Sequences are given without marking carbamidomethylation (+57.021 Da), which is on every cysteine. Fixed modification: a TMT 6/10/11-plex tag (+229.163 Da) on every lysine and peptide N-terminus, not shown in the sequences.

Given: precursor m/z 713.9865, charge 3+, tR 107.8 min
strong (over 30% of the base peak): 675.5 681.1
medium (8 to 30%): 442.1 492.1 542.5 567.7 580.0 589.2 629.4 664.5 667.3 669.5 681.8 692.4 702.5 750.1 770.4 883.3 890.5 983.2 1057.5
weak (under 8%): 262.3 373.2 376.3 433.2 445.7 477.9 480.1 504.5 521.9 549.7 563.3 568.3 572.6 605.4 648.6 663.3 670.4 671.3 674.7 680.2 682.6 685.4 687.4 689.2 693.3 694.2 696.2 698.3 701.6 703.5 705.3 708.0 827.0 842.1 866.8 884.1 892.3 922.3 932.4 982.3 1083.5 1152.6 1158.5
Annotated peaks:
| m/z | ion |
|---|---|
| 675.5 | b11-H3PO4^2 |
| 681.1 | precursor-H3PO4^3 |
| 580.0 | y10^2 |
| 692.4 | y6 |
| 629.4 | y11^2 |
| 890.5 | y8 |
| 883.3 | b6 |
| 542.5 | b8^2 |
| 1057.5 | y9 |
| 445.7 | y8^2 |
| 884.1 | b6 isotope |
| 1158.5 | y10 |
| 1083.5 | b8 |
| 373.2 | y3-H2O |
| 605.4 | y5 |
| 262.3 | y2 |
Matches:
1. DCSYGAVTS(+79.97)PTSTLESR	firm
Modified residues: phosphorylation on S9 | Monoisotopic mass: 2138.9394 Da | Source protein: Protein TANC2 (Tanc2, A2A690) | Residues: 161-177 | Organism: Mus musculus | Precursor neutral mass: 2138.938 Da

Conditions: The biological material was derived from Mus musculus. Conditions of this sample: material: striatum; treatment: L-DOPA; extract: phosphopeptide enrichment (Fe-NTA). Enzyme: trypsin. Setup: Orbitrap Fusion, CID. Expect fragment mass errors of up to 0.5 m/z.